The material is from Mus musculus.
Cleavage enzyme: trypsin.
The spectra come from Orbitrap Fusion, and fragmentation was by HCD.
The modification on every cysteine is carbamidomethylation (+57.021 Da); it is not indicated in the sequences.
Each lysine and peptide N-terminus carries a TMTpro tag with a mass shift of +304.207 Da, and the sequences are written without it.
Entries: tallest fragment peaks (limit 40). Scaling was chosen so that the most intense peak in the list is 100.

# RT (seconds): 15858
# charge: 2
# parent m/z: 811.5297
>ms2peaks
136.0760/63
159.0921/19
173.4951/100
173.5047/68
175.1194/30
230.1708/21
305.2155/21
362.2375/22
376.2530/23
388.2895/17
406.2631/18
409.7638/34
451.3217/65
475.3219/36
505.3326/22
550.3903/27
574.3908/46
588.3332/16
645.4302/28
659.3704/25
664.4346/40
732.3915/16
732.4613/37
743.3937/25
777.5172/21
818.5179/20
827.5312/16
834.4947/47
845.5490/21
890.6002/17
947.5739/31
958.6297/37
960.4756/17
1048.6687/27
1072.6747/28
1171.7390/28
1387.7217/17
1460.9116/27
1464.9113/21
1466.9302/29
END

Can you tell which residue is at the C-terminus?
It is lysine (K).

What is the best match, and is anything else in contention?
#1 GLVASLINVK: confident

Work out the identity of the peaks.
451.3217 y1 +K, 550.3903 y2 +V, 664.4346 y3 +N, 777.5172 y4 +I, 890.6002 y5 +L, 1048.6687 y7 +AS, 362.2375 b1 +G, 475.3219 b2 +L, 574.3908 b3 +V, 645.4302 b4 +A, 732.4613 b5 +S, 845.5490 b6 +L, 958.6297 b7 +I, 1072.6747 b8 +N, 1171.7390 b9 +V, 827.5312 b6-H2O, 305.2155 intact tag

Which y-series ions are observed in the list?
y1, y2, y3, y4, y5 and y7.